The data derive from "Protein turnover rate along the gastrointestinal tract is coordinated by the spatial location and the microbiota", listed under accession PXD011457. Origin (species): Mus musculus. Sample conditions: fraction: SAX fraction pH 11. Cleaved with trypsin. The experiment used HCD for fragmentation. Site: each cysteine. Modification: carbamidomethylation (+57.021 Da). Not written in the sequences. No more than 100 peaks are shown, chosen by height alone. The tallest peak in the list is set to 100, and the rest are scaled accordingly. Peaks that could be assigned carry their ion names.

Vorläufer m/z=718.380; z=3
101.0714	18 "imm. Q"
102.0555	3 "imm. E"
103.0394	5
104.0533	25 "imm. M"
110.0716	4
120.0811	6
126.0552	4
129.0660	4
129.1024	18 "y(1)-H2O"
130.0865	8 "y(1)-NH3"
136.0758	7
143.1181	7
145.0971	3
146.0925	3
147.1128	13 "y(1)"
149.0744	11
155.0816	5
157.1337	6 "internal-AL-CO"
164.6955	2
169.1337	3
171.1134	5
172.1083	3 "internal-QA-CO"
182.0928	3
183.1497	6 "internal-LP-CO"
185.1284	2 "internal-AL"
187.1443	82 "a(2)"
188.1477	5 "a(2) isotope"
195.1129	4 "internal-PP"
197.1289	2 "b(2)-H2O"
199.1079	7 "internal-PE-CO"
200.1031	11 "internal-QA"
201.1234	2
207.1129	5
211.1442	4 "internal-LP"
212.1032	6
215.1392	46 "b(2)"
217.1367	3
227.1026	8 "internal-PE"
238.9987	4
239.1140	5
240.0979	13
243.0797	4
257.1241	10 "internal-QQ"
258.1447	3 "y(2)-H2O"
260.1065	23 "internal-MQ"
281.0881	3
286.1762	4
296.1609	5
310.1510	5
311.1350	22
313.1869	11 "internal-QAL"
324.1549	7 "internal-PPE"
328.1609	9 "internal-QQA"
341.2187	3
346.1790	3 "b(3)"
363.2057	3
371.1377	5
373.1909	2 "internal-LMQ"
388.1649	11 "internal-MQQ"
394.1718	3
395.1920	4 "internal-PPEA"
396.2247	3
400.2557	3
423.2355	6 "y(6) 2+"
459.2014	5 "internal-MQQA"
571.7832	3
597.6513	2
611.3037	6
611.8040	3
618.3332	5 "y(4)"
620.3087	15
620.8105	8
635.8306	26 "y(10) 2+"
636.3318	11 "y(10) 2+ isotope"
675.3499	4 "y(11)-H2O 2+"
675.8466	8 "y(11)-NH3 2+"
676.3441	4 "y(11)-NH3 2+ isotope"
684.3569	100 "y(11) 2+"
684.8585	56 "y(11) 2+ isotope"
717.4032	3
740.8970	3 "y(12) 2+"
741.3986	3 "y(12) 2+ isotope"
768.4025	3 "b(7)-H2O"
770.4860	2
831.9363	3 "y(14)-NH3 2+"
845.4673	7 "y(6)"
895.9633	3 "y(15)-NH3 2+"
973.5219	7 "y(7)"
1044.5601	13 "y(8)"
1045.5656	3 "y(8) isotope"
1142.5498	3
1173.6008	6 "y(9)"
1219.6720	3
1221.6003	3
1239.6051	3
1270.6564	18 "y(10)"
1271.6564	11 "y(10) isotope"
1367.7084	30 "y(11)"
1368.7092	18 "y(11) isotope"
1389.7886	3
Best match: TLMQQALPPEAQQVRWEK [99%]
Monoisotopic mass: 2152.1099 Da
Protein match: ADP-ribosylation factor-binding protein GGA1 (Gga1, Q8R0H9)
Location: 428-445
Order not fixed by the main ion series: T1-L2, Q4-A6, Q13-V14, R15-E17